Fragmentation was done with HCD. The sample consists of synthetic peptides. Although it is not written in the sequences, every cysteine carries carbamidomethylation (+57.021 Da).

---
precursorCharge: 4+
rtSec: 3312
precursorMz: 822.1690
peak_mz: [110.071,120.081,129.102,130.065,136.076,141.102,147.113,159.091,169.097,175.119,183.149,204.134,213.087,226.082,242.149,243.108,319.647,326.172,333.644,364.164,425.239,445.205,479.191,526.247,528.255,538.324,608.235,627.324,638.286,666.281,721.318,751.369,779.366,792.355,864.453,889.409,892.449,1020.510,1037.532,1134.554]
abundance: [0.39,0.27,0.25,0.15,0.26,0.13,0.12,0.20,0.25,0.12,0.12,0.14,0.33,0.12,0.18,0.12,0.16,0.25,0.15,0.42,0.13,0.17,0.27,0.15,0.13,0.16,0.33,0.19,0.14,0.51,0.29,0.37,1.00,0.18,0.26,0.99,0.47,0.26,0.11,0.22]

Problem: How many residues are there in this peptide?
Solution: The peptide is 27 residues long.

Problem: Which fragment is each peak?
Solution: 147.113 (y1 +K), 204.134 (y2 +G), 364.164 (y3 +C), 479.191 (y4 +D), 608.235 (y5 +E), 721.318 (y6 +I), 792.355 (y7 +A), 889.409 (y8 +P), 445.205 (y8++), 666.281 (b4), 333.644 (b4++), 779.366 (b5 +L), 892.449 (b6 +L), 1020.510 (b7 +Q), 1134.554 (b8 +N), 129.102 (y1-H2O), 638.286 (a4), 751.369 (a5), 864.453 (a6), 141.102 (internal PA-CO), 169.097 (internal PA), 213.087 (internal PD), 242.149 (internal LQ), 243.108 (internal QN), 326.172 (internal PDI), 425.239 (internal PDIV), 526.247 (internal PAIED), 528.255 (internal HYLN), 538.324 (internal PDIVL), 110.071 (immonium H), 136.076 (immonium Y), 159.091 (immonium W)

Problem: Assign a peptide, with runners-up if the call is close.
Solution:
1) RCYWLLQNPDIVLVHYLNVPAIEDCGK, near certain, 99%

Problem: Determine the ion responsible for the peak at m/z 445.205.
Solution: The peak at m/z 445.205 is assigned to y8++, which represents the last 8 residues (PAIEDCGK), charge 2+.

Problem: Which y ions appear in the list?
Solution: y1, y2, y3, y4, y5, y6, y7 and y8.

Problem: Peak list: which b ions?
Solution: b4, b5, b6, b7 and b8.